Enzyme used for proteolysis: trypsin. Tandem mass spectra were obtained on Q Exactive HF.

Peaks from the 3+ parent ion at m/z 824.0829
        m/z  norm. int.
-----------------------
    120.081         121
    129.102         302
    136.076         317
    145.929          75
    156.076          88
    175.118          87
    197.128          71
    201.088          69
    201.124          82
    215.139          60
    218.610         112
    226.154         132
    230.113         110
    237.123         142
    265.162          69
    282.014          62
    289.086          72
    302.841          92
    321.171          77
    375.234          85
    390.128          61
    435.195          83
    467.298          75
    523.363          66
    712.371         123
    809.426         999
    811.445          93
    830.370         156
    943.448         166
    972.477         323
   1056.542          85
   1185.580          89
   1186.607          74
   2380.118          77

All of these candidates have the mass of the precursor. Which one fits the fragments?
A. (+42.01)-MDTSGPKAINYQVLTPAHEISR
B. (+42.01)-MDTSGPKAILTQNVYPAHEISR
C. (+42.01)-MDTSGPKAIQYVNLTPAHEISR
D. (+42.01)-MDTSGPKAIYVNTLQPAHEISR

Candidate B. Matching the b and y ions to the spectrum gives 9 for A, 12 for B, 9 for C and 9 for D.

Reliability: 99%
Peak identities:
y7 809.426
y8 972.477
imm Y 136.076
b9 943.448
b8 830.370
int PK 226.154
y6 712.371
int TQ 230.113
y10 1185.580
y1 175.118
b10 1056.542
y3 375.234
int PAHE 435.195
int IS 201.124
y5²⁺ 321.171
b2 289.086
int LT-H2O 197.128
b3 390.128
int LT 215.139